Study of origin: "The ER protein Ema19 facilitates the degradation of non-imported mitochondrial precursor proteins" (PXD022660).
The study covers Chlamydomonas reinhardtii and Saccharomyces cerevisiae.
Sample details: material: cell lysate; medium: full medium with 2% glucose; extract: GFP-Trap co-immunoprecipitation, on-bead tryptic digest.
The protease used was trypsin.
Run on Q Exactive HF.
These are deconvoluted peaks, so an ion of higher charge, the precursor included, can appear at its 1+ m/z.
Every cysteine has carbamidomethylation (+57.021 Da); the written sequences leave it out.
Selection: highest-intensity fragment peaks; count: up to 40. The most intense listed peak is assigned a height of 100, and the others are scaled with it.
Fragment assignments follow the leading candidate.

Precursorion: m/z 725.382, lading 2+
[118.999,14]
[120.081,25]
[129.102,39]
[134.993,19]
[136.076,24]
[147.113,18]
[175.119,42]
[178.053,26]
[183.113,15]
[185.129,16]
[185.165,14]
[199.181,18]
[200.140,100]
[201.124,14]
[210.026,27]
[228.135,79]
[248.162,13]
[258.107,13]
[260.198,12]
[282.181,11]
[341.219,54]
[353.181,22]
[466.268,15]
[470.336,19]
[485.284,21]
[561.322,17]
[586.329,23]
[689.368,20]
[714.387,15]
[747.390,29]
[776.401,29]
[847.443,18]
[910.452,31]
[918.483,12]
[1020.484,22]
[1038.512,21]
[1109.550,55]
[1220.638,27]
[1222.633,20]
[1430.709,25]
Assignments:
y1 +K 147.113
y2 +T 248.162
y5 +ALE 561.322
y7 +GE 747.390
y8 +Y 910.452
y9 +Q 1038.512
y10 +A 1109.550
y11 +L 1222.633
b2 +NL 228.135
b3 +L 341.219
y1-18 129.102
a2 200.140
int(LA) 185.129
int(GEA) 258.107
Y immonium 136.076
Top hit: NLLAQYGEALETK
Certainty: near certain
Explained intensity: 51%
Bonds covered: 8 of 12
Protein: MIOREX complex component 12 (MRX12, P47084)
Location: 490-502
Species: Saccharomyces cerevisiae
Residues the ladder does not order: N1-L2, G7-E8, A9-E11